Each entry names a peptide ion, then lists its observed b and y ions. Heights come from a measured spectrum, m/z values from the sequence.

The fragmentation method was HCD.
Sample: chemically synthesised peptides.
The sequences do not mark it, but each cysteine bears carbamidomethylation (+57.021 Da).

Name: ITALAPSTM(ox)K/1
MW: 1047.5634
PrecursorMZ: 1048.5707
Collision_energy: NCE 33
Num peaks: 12
147.1128 32 y1
215.1390 63 b2
286.1761 349 b3
294.1482 159 y2
395.1959 174 y3
399.2602 143 b4
470.2973 143 b5
482.2279 79 y4
579.2807 999 y5
650.3178 190 y6
763.4019 32 y7
834.4390 32 y8

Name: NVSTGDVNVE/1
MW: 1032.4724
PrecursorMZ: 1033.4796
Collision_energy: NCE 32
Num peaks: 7
214.1186 999 b2
247.1288 80 y2
301.1506 180 b3
574.2467 739 b6
673.3151 549 b7
787.3581 160 b8
886.4265 190 b9

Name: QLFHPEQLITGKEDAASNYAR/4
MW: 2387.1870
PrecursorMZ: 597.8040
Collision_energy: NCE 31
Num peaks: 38
175.1190 309 y1
242.1499 164 b2
246.1561 182 y2
262.1348 18 y4^2
305.6508 18 y5^2
389.2183 36 b3
409.2194 309 y3
440.7192 54 b7^2
497.2613 36 b8^2
523.2623 436 y4
526.2772 73 b4
546.2812 36 y15^3
562.7702 164 y10^2
589.2953 218 y16^3
591.2809 309 y11^2
610.2944 908 y5
621.6463 164 y17^3
623.3300 36 b5
641.8047 999 y12^2
667.3326 73 y18^3
681.3315 527 y6
698.3468 545 y13^2
716.3554 73 y19^3
752.3726 618 b6
754.8888 200 y14^2
818.9181 145 y15^2
854.4387 54 b15^2
867.3955 454 y8
880.4312 145 b7
883.4394 73 y16^2
931.9658 363 y17^2
933.4733 54 b17^2
993.5153 109 b8
996.4381 436 y9
1106.5994 36 b9
1124.5331 36 y10
1181.5546 109 y11
1282.6022 91 y12

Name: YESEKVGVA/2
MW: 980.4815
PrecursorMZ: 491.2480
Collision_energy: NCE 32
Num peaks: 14
189.1234 40 y2
246.1448 10 y3
293.1132 599 b2
345.2133 20 y4
380.1452 40 b3
473.3082 210 y5
509.1878 20 b4
602.3508 90 y6
637.2828 20 b5
689.3828 999 y7
736.3512 30 b6
793.3727 130 b7
818.4254 260 y8
892.4411 30 b8

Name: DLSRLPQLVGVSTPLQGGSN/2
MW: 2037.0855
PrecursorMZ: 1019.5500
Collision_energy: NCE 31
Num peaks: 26
133.0608 80 y1
220.0928 80 y2
277.1143 20 y3
334.1357 80 y4
462.1943 290 y5
472.2514 110 b4
575.2784 30 y6
585.3355 639 b5
589.8482 20 b11^2
672.3311 999 y7
682.3882 20 b6
773.3788 130 y8
810.4468 140 b7
860.4108 80 y9
881.4965 10 b17^2
923.5309 220 b8
1016.5007 120 y11
1022.5993 579 b9
1079.6207 100 b10
1115.5691 30 y12
1178.6892 310 b11
1265.7212 100 b12
1366.7689 300 b13
1453.7645 60 y15
1576.9058 80 b15
1704.9644 50 b16

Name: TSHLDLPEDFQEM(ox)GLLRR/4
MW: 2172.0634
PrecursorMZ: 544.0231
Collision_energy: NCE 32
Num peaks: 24
175.1190 110 y1
277.6321 60 b5^2
307.7085 20 y5^2
334.1741 30 b6^2
381.2262 100 y6^2
382.7005 180 b7^2
389.2097 20 y9^3
439.2299 110 b4
444.3041 10 y3
445.7475 180 y7^2
447.2218 30 b8^2
502.9172 529 y12^3
504.7353 30 b9^2
509.7768 370 y8^2
554.2569 779 b5
583.3110 589 y9^2
640.8244 929 y10^2
662.3351 20 y16^3
667.3409 999 b6
705.3457 599 y11^2
753.8721 400 y12^2
764.3937 20 b7
893.4363 20 b8
1008.4633 80 b9

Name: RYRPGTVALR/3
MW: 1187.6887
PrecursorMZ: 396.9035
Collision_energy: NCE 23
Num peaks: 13
175.1190 370 y1
229.6579 30 y4^2
238.6400 300 b3^2
288.2030 40 y2
357.2189 210 y7^2
359.2401 210 y3
451.2538 400 b8^2
458.3085 200 y4
476.2728 60 b3
507.7958 999 b9^2
516.8011 410 y9^2
559.3562 90 y5
713.4304 140 y7

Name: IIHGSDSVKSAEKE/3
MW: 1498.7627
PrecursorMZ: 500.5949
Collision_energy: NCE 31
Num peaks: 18
148.0604 395 y1
227.1754 93 b2
276.1554 163 y2
346.1847 81 y6^2
364.2343 151 b3
405.1980 46 y3
439.2349 116 y8^2
563.2672 209 y5
568.7751 337 y11^2
612.8146 58 b12^2
623.3148 58 b6
637.3046 999 y12^2
676.8621 58 b13^2
691.3621 116 y6
693.8466 70 y13^2
710.3468 105 b7
809.4152 70 b8
1136.5430 70 y11

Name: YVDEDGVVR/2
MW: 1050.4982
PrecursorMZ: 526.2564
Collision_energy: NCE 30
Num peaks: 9
175.1190 60 y1
263.1390 200 b2
274.1874 20 y2
378.1660 50 b3
430.2773 160 y4
545.3042 120 y5
674.3468 140 y6
789.3737 999 y7
888.4421 130 y8

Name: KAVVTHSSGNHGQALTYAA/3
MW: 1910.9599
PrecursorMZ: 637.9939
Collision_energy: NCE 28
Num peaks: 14
161.0921 376 y2
324.1554 87 y3
398.2762 29 b4
425.2031 14 y4
559.7887 14 b11^2
588.2994 29 b12^2
636.3828 14 b6
652.3287 130 b13^2
687.8473 275 b14^2
744.3893 449 b15^2
794.9131 999 b16^2
876.4448 536 b17^2
892.4398 14 y18^2
911.9634 145 b18^2

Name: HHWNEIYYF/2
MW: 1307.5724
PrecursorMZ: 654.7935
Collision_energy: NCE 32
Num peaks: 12
166.0863 380 y1
275.1251 689 b2
288.1273 60 b4^2
329.1496 480 y2
352.6486 490 b5^2
409.1906 140 b6^2
461.2044 130 b3
490.7223 40 b7^2
575.2473 100 b4
704.2899 849 b5
817.3740 999 b6
980.4373 629 b7

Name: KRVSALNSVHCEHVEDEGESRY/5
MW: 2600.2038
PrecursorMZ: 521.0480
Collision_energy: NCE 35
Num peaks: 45
182.0812 340 y1
213.1108 10 y3^2
236.1555 10 b4^2
277.6321 10 y4^2
285.2033 20 b2
306.1428 20 y5^2
328.2161 40 b6^2
338.1823 80 y2
364.8806 20 b10^3
384.2718 20 b3
385.2376 50 b7^2
418.2242 20 b11^3
425.2143 999 y3
428.7536 90 b8^2
461.2383 30 b12^3
478.2878 20 b9^2
506.9247 310 b13^3
539.9474 20 b14^3
542.3409 90 b5
546.8173 60 b10^2
549.5549 60 y13^3
554.2569 320 y4
582.9617 80 b15^3
610.7626 20 y10^2
611.2784 759 y5
611.5883 30 y15^3
621.3040 380 b16^3
626.8326 90 b11^2
649.6027 50 y16^3
655.4250 40 b6
664.3182 40 b17^3
687.2973 20 y17^3
691.3539 240 b12^2
740.3210 250 y6
755.2992 90 y12^2
759.8834 190 b13^2
769.4679 30 b7
809.4175 30 b14^2
823.8286 130 y13^2
855.3479 300 y7
856.4999 20 b8
955.5684 40 b9
973.9003 20 y16^2
984.3905 170 y8
1083.4589 30 y9